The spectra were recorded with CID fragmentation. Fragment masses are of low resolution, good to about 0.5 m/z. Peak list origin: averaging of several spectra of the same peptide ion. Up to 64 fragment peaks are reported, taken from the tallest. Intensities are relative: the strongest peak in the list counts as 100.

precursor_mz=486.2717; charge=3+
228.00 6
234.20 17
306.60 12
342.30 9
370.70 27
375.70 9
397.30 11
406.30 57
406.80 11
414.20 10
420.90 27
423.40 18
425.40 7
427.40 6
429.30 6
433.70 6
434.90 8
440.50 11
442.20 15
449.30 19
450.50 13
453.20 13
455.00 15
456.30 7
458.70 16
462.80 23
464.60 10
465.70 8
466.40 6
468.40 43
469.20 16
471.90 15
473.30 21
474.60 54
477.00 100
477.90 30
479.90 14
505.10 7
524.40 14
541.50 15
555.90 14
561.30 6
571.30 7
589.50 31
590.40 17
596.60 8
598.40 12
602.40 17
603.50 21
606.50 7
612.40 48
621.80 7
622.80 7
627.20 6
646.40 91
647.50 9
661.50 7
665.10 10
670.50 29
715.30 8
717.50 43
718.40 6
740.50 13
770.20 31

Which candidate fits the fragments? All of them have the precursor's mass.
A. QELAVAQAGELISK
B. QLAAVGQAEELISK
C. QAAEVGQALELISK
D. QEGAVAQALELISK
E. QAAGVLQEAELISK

The answer is A, QELAVAQAGELISK. Looking at matched b and y ions, we get 12 for A, 4 for B, 5 for C, 4 for D and 4 for E.

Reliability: firm, 99%
Fragment ions:
m/z 234.20: y2
m/z 370.70: b7(2+)
m/z 406.30: b8(2+)
m/z 423.40: y8(2+)
m/z 434.90: b9(2+)
m/z 442.20: b4
m/z 555.90: b11(2+)
m/z 589.50: y5
m/z 603.50: b12-H2O(2+)
m/z 612.40: b6 or b12(2+)
m/z 646.40: y6
m/z 647.50: y6 iso1
m/z 665.10: y13(2+)
m/z 717.50: y7
m/z 718.40: y7 iso1
m/z 740.50: b7